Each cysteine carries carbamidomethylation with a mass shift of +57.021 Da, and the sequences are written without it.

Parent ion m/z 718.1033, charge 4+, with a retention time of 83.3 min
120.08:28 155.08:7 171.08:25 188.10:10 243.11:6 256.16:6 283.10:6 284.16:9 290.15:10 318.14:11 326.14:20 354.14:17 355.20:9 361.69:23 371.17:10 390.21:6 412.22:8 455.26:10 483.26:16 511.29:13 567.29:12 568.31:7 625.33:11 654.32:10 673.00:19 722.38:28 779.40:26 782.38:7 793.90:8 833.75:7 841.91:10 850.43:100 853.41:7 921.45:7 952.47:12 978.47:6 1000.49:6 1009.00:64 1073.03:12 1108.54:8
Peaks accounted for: 511.29 (y5) | 568.31 (y6) | 625.33 (y7) | 722.38 (y8) | 361.69 (y8++) | 779.40 (y9) | 390.21 (y9++) | 793.90 (y18++) | 850.43 (y19++) | 567.29 (y19+++) | 952.47 (y21++) | 1009.00 (y22++) | 673.00 (y22+++) | 1073.03 (y24++) | 1108.54 (y25++) | 833.75 (y28+++) | 243.11 (b3) | 371.17 (b5) | 654.32 (b8) | 782.38 (b10) | 853.41 (b11) | 284.16 (y3-NH3) | 841.91 (y19-NH3++) | 1000.49 (y22-NH3++) | 283.10 (b4-NH3) | 354.14 (b5-NH3) | 155.08 (int GP) | 171.08 (int P(+15.99)G) | 318.14 (int P(+15.99)GF) | 355.20 (int AP(+15.99)GI) | 412.22 (int P(+15.99)GIAG) | 483.26 (int P(+15.99)GIAGA) | 120.08 (imm(F))
ID: GANGAP(+15.99)GIAGAP(+15.99)GFP(+15.99)GARGPSGPQGPGGPP(+15.99)GPK, 35%
Precursor neutral mass: 2868.384 Da

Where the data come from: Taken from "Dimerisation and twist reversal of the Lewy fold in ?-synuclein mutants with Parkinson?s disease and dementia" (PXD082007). The sample was sourced from Homo sapiens. Digestion protease: trypsin. The technique used to fragment the peptides was HCD.